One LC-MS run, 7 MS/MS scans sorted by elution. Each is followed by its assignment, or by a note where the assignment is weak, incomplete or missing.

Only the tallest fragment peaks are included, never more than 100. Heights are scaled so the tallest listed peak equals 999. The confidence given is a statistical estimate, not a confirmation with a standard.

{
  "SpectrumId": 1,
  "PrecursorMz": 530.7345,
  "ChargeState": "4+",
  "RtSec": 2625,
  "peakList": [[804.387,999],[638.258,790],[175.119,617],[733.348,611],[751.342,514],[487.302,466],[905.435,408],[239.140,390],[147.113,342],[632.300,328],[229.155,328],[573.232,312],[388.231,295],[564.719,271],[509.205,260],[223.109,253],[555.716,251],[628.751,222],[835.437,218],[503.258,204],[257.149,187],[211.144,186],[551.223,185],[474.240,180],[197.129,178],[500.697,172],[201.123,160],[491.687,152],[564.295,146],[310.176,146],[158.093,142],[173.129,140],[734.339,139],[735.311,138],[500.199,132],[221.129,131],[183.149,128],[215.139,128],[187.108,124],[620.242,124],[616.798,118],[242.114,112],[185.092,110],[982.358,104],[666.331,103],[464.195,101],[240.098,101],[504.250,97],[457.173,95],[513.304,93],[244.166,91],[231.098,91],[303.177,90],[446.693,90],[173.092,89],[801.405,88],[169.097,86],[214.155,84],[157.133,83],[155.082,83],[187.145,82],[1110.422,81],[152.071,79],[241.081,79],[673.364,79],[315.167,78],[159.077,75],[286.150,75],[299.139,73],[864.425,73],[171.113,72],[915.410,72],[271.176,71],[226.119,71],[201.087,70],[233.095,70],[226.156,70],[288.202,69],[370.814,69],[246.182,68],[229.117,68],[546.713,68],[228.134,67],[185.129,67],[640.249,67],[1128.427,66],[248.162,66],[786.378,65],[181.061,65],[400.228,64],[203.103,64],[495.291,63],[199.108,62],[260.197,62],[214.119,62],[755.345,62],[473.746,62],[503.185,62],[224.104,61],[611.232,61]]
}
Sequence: SYDHHTDGSQQILSSC(+57.02)Q(+0.98)R
Estimated probability: 95%
Matched peaks:
  158.093 y1-NH3
  175.119 y1
  223.109 a2
  233.095 b2-H2O
  286.150 y2-H2O
  457.173 b8(2+)
  464.195 y3
  491.687 b9-H2O(2+)
  500.697 b9(2+)
  503.185 b4
  551.223 y4
  555.716 b10-H2O(2+)
  564.719 b10(2+)
  620.242 y5-H2O
  628.751 b11(2+)
  638.258 y5
  640.249 b5
  751.342 y6
  864.425 y7
  982.358 b9-H2O
  1110.422 b10-H2O
  1128.427 b10

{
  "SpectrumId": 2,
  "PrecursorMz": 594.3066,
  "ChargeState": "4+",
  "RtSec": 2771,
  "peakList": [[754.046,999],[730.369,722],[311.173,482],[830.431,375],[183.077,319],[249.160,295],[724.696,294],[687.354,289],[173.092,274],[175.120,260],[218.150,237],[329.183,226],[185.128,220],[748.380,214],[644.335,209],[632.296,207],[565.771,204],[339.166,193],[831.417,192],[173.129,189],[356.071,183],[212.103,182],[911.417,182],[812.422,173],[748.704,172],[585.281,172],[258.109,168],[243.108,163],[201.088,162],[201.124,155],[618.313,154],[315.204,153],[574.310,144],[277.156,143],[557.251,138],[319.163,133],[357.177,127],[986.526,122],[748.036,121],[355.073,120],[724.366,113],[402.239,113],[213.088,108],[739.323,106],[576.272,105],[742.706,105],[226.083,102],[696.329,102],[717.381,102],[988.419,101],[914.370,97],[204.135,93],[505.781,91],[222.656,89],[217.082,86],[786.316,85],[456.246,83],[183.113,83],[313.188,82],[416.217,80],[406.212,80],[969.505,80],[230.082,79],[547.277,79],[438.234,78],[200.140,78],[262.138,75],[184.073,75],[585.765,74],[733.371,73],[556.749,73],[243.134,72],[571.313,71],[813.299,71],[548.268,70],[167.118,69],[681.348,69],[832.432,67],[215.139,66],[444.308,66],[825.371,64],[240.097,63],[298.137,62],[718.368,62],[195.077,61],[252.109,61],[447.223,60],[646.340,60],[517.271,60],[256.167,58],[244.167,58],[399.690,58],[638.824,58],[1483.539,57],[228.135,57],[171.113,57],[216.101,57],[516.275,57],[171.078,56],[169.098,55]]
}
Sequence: LAEELRQEQEHSQHVDRLR isolated at M+1
Estimated probability: 98%
Matched peaks:
  167.118 b2-H2O
  175.120 y1
  185.128 b2
  222.656 y3(2+)
  444.308 y3
  505.781 y8(2+)
  574.310 y9(2+)
  638.824 y10(2+)
  644.335 y15(3+)
  687.354 y16(3+)
  730.369 y17(3+)
  754.046 y18(3+)
  831.417 y13(2+)
  969.505 b8

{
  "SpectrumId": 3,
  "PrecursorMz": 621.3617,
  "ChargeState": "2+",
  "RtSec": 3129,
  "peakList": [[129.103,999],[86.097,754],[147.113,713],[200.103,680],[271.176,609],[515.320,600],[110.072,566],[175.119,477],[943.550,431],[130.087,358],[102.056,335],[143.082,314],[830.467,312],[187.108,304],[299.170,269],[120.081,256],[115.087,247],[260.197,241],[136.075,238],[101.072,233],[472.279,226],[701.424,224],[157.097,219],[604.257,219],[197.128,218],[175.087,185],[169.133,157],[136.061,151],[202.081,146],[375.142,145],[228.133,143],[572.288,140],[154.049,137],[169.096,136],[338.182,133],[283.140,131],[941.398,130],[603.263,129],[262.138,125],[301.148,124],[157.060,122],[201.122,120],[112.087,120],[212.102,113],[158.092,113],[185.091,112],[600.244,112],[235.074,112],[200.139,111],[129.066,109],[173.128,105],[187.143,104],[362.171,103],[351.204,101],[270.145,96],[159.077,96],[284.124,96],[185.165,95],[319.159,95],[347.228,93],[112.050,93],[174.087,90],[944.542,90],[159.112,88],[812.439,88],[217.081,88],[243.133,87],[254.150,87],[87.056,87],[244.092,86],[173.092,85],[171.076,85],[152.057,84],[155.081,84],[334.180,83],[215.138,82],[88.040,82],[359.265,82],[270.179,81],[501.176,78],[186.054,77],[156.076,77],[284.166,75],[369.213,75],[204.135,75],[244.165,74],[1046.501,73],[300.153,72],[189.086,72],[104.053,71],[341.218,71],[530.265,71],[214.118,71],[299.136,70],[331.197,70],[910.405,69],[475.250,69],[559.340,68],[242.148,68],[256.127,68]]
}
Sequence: AAGVLEK(+58.01)PATVK
Estimated probability: 75%
Matched peaks:
  86.097 immonium L/I
  102.056 immonium E
  115.087 a2
  129.103 y1-H2O
  130.087 y1-NH3
  143.082 b2
  147.113 y1
  200.103 b3
  228.133 internal AGV
  270.145 internal PAT
  271.176 a4
  299.170 b4
  341.218 internal AGVL
  347.228 y3
  369.213 internal PATV
  472.279 y8(2+)
  515.320 y5
  701.424 y6
  830.467 y7
  943.550 y8

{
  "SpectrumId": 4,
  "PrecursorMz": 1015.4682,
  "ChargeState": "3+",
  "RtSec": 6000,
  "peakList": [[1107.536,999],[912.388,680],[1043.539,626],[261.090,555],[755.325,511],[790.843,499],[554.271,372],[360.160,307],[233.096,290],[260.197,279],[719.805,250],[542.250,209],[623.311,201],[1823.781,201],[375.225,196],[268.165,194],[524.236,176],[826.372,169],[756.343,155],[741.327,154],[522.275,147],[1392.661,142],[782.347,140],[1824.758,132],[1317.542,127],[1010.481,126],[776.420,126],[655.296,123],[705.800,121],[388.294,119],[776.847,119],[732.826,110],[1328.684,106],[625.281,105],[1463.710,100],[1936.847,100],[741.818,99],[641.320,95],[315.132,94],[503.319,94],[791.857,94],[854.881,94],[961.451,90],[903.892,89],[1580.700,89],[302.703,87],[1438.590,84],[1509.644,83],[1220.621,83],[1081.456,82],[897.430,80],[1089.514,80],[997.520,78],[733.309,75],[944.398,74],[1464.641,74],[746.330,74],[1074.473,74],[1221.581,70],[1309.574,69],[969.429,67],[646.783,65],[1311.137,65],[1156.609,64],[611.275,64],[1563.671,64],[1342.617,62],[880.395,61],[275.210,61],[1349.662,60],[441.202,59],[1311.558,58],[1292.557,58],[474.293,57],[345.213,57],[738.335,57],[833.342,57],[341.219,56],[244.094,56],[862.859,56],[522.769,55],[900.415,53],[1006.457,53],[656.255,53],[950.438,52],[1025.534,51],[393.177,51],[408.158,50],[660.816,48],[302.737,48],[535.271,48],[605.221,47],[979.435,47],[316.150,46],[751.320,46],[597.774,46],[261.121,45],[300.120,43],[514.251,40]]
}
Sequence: VC(+57.02)VFGDQ(+0.98)HHLDEAAAGDIPSM(+15.99)SADDLKK isolated at M+1
Estimated probability: 90%
Matched peaks:
  244.094 internal AGD
  275.210 y2
  315.132 internal AAGD
  388.294 y3
  503.319 y4
  522.275 y10-CH4SO(2+)
  554.271 y10(2+)
  597.774 b10(2+)
  605.221 internal PSM(+15.99)SAD
  646.783 b11-NH3(2+)
  655.296 b11(2+)
  719.805 b12(2+)
  746.330 b13-H2O(2+)
  755.325 b13(2+)
  776.420 y7
  790.843 b14(2+)
  826.372 b15(2+)
  854.881 b16(2+)
  912.388 b17(2+)
  944.398 b8
  1010.481 y9
  1043.539 y10-CH4SO
  1081.456 b9
  1089.514 y10-H2O
  1107.536 y10
  1220.621 y11
  1292.557 b11-NH3
  1309.574 b11
  1392.661 y13
  1438.590 b12
  1463.710 y14
  1509.644 b13
  1563.671 b14-NH3
  1580.700 b14
  1823.781 b17
  1936.847 b18

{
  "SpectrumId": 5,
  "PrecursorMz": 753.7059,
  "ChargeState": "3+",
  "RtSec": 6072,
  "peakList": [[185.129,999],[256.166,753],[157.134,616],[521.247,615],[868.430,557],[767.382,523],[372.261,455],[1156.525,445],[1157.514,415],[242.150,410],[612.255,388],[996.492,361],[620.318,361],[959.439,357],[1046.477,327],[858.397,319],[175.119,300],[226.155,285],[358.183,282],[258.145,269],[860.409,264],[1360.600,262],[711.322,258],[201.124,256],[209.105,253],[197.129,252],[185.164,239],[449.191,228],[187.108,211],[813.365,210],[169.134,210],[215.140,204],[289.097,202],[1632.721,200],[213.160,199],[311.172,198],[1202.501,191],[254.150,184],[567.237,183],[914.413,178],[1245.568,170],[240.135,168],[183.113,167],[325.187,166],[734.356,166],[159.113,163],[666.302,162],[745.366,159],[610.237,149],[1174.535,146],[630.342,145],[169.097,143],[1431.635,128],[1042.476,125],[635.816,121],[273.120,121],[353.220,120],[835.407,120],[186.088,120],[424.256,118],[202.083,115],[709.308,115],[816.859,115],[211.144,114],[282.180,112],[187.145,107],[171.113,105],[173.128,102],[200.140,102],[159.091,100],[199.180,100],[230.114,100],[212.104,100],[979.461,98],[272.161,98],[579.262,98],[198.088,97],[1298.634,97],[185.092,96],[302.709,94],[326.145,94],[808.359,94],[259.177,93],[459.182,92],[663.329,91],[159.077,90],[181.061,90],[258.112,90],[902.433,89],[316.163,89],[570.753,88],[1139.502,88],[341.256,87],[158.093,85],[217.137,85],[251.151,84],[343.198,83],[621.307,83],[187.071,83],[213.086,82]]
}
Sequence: LAALSVASNADAQWDDEEPKK isolated at M+1
Estimated probability: 98%
Matched peaks:
  157.134 a2
  159.091 immonium W
  185.129 b2
  240.135 internal SVA-H2O
  242.150 y4-H2O(2+)
  251.151 y4(2+)
  254.150 internal ALS-H2O
  256.166 b3
  258.145 internal SVA
  272.161 internal ALS
  273.120 internal ASN
  343.198 internal AALS
  372.261 y3
  579.262 y9-NH3(2+)
  630.342 y5
  745.366 y6
  808.359 y14-NH3(2+)
  816.859 y14(2+)
  860.409 y7
  996.492 b11-NH3
  1046.477 y8
  1156.525 y9-H2O
  1157.514 y9-NH3
  1174.535 y9
  1245.568 y10
  1360.600 y11
  1431.635 y12
  1632.721 y14

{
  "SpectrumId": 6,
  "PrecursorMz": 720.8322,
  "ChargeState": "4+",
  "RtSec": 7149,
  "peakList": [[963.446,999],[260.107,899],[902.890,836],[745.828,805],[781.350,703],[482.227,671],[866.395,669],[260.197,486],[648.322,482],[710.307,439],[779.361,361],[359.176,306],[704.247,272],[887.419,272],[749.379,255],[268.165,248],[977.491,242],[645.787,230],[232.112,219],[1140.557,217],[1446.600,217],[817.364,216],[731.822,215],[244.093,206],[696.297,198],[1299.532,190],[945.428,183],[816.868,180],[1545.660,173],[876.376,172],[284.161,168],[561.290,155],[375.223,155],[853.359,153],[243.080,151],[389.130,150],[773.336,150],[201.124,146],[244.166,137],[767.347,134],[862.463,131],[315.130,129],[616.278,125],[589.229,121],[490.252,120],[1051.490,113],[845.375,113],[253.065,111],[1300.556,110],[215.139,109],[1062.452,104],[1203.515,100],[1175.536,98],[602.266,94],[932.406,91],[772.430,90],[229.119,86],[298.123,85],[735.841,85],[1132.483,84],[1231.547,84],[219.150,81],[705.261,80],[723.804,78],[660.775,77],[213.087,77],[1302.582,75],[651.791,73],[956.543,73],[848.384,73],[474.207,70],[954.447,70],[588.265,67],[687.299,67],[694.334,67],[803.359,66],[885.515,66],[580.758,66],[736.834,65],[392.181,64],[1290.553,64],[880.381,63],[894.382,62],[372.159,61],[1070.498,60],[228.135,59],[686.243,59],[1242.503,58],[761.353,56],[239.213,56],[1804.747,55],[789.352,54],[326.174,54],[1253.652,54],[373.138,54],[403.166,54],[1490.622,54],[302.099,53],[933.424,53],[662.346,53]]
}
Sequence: VC(+57.02)VFGD(-18.01)QHHLDEAAAGDIPSMSADDLK
Estimated probability: 75%
Alternative assignments: VC(+57.02)VFGDQHHLD(-18.01)EAAAGDIPSMSADDLK 5%
The peaks do not settle the modification site.
Matched peaks (first sequence):
  201.124 internal LD-CO
  229.119 internal LD
  232.112 a2
  244.093 internal AGD
  260.107 b2
  260.197 y2
  302.099 internal ADD
  315.130 internal AAGD
  326.174 internal DIP
  359.176 b3
  375.223 y3
  389.130 internal SADD
  403.166 internal PSMS
  482.227 y9(2+)
  490.252 y4
  561.290 y5
  588.265 b10(2+)
  589.229 internal PSMSAD
  602.266 b17(3+)
  616.278 y12-NH3(2+)
  645.787 b11(2+)
  648.322 y6
  651.791 y13-NH3(2+)
  710.307 b12(2+)
  736.834 b13-H2O(2+)
  745.828 b13(2+)
  761.353 y7-H2O
  779.361 y7
  781.350 b14(2+)
  816.868 b15(2+)
  817.364 b15(2+) iso1
  845.375 b16(2+)
  848.384 y8-H2O
  866.395 y8
  894.382 b17-NH3(2+)
  902.890 b17(2+)
  945.428 y9-H2O
  963.446 y9
  1051.490 b20(2+)
  1062.452 b9
  1175.536 b10
  1231.547 y12-NH3
  1290.553 b11
  1302.582 y13-NH3
  1804.747 b17

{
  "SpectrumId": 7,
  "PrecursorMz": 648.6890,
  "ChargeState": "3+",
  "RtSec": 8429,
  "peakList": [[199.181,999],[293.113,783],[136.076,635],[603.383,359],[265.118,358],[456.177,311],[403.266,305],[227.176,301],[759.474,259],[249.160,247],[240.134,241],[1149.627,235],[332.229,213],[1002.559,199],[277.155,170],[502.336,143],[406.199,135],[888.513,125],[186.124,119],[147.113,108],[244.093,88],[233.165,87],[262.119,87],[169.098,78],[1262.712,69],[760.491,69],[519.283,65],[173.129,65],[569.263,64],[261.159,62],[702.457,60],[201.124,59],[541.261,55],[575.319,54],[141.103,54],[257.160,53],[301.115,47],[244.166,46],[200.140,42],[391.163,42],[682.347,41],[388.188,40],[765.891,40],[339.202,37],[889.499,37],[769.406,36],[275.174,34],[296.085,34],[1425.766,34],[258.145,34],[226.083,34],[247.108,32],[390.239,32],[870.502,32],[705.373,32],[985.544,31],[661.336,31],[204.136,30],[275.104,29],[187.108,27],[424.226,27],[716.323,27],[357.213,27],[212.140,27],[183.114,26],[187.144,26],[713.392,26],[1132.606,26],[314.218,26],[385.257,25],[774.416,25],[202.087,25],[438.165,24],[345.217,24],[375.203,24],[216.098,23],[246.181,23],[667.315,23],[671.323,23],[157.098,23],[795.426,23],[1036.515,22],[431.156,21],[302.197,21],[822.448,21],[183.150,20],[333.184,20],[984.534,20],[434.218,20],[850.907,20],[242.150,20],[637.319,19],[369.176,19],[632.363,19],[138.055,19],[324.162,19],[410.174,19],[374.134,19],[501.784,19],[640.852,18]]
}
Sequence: LIYEYLFNEGVTVAKK(+57.02)
Estimated probability: 60%
Alternative assignments: LIYEYLFNEGVTVAK(+57.02)K 10%
The peaks do not settle the modification site.
Matched peaks (first sequence):
  136.076 immonium Y
  157.098 internal GV
  173.129 internal VT-CO
  183.114 internal VT-H2O
  186.124 y1-H2O
  187.108 y1-NH3
  199.181 a2
  200.140 internal AK
  201.124 internal VT
  204.136 y1
  216.098 internal NE-CO
  226.083 internal NE-H2O
  227.176 b2
  233.165 internal LF-CO
  240.134 internal GVT-H2O
  244.093 internal NE
  249.160 internal IY-CO
  258.145 internal GVT
  261.159 internal LF
  262.119 internal FN
  265.118 internal YE-CO
  275.104 internal YE-H2O
  277.155 internal IY
  293.113 internal YE
  301.115 internal NEG
  302.197 y5(2+)
  314.218 y2-H2O
  332.229 y2
  357.213 internal GVTV
  375.203 internal LFN
  385.257 y3-H2O
  388.188 internal IYE-H2O
  390.239 b3
  391.163 internal FNE
  403.266 y3
  406.199 internal IYE
  424.226 internal YLF
  438.165 internal YEY-H2O
  456.177 internal YEY
  501.784 y9(2+)
  502.336 y4
  519.283 b4
  569.263 internal IYEY
  575.319 y10(2+)
  603.383 y5
  682.347 b5
  702.457 y6
  713.392 y12(2+)
  759.474 y7
  769.406 y13-NH3(2+)
  795.426 b6
  870.502 y8-H2O
  888.513 y8
  1002.559 y9
  1132.606 y10-NH3
  1149.627 y10
  1262.712 y11
  1425.766 y12

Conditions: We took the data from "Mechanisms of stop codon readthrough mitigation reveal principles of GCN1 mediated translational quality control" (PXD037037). The study covers Caenorhabditis elegans and Homo sapiens. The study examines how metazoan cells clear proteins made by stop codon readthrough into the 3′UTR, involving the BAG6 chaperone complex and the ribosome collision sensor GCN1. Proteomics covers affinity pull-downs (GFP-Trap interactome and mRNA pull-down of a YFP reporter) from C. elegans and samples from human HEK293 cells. Enzymatic digestion was performed using trypsin. Tandem mass spectra were obtained on Q Exactive HF by means of HCD fragmentation.